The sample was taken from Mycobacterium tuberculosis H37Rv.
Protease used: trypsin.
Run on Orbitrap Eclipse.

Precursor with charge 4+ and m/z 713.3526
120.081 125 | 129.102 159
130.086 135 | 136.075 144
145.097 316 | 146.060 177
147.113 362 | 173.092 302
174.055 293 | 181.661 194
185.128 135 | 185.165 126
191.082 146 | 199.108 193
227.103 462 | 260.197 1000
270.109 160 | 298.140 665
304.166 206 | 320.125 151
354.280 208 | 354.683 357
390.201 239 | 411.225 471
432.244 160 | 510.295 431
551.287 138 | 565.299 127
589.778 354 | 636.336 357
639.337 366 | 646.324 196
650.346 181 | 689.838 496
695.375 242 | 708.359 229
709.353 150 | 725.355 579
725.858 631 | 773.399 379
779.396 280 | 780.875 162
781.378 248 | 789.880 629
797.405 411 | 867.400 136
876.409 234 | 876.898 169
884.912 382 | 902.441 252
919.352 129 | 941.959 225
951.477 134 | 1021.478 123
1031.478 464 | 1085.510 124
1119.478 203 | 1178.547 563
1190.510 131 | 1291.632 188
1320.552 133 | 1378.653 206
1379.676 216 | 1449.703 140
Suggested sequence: ATPEALVESALW[+3.9949]EASLFEEHGFGDIK
Estimated confidence: strong, 90%
Also possible: none
PTMs: oxidation to kynurenine on W12 | Formula: C129H192N30O43 | Monoisotopic mass: 2849.3760 Da | Precursor error: +1.9 ppm | Backbone bonds with an ion: 14 of 25 | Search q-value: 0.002 | Protein: 4-hydroxy-3-methylbut-2-en-1-yl diphosphate synthase (flavodoxin) (ispG, P9WKG3) | Organism: Mycobacterium tuberculosis | Observed mass: 2849.381 Da
Fragment assignments: 147.113 [y1], 260.197 [y2], 432.244 [y4], 636.336 [y6], 773.399 [y7], 902.441 [y8], 1031.478 [y9], 1178.547 [y10], 589.778 [y10^2], 1291.632 [y11], 646.324 [y11^2], 1378.653 [y12], 689.838 [y12^2], 1449.703 [y13], 725.355 [y13^2], 789.880 [y14^2], 884.912 [y15^2], 173.092 [b2], 129.102 [y1-H2O], 130.086 [y1-NH3], 780.875 [y14-H2O^2], 876.409 [y15-NH3^2], 565.299 [b6-H2O], 951.477 [b10-H2O], 145.097 [a2], 185.128 [int. AL], 199.108 [int. TP], 227.103 [int. PE], 298.140 [int. PEA], 304.166 [int. LW[+3.9949]], 320.125 [int. W[+3.9949]E], 390.201 [int. LFE], 411.225 [int. PEAL], 510.295 [int. PEALV], 639.337 [int. PEALVE], 120.081 [imm F], 725.858 [y13^2 isotope], 781.378 [y14-H2O^2 isotope]